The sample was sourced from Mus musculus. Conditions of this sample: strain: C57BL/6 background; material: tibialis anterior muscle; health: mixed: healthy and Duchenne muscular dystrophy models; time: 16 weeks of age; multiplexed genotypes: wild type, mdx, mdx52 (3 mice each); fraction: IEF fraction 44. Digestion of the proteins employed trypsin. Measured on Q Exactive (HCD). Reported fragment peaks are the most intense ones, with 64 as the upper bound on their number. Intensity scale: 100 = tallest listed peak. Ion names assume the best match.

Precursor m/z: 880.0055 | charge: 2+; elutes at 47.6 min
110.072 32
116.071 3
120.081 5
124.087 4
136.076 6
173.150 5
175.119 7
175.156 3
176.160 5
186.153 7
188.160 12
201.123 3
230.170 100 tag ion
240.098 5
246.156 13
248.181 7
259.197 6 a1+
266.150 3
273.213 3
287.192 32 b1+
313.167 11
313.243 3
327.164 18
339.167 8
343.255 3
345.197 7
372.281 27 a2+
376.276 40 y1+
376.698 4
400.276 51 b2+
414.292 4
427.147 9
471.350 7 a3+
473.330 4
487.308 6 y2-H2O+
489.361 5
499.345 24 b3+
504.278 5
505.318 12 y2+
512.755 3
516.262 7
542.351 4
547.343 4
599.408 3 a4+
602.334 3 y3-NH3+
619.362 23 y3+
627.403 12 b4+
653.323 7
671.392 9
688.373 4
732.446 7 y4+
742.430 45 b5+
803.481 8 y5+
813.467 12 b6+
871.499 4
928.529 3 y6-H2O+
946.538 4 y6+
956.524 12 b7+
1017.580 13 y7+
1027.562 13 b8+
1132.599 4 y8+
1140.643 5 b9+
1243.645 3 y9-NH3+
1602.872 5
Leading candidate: (+229.16)-GLVQDAE(+14.02)AINEK(+229.16), very likely
Cleavages seen: 11 of 11; Protein: Laminin subunit alpha-2 (Lama2, Q60675)